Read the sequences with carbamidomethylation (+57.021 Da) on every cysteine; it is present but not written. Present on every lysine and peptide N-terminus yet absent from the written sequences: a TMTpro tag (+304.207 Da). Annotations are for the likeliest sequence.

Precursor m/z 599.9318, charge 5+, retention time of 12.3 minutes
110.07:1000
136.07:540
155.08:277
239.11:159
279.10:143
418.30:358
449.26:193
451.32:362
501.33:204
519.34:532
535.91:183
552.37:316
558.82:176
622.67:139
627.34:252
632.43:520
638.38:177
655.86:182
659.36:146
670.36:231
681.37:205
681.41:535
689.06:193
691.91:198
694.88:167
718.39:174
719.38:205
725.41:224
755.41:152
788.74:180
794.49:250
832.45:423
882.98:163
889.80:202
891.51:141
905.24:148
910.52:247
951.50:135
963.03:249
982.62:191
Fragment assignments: 110.07 = H immonium; 136.07 = Y immonium; 681.41 = y3+; 519.34 = b2+; 632.43 = b3+; 832.45 = y13++; 451.32 = y1+; 418.30 = b1+; 552.37 = y2+; 155.08 = internal PG; 794.49 = y4+; 910.52 = b5+; 670.36 = y9++; 501.33 = b2-H2O+; 788.74 = y19+++; 882.98 = y14++; 239.11 = internal HT; 755.41 = y11++; 279.10 = internal YD; 951.50 = y15++
Proposed peptide: LTLYDIAHTPGVAADLSHIETK + a sodium ion in place of a proton (+21.982 Da) (site open), 0.90
Neutral mass: 2994.623 Da

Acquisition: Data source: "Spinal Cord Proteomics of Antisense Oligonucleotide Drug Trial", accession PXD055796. This sample is of Homo sapiens origin. Conditions of this sample: run type: fraction series; material: spinal cord tissue; extract: high-pH reversed-phase peptide fraction; fraction: 05. The protease used was trypsin. Measured on Orbitrap Astral (HCD).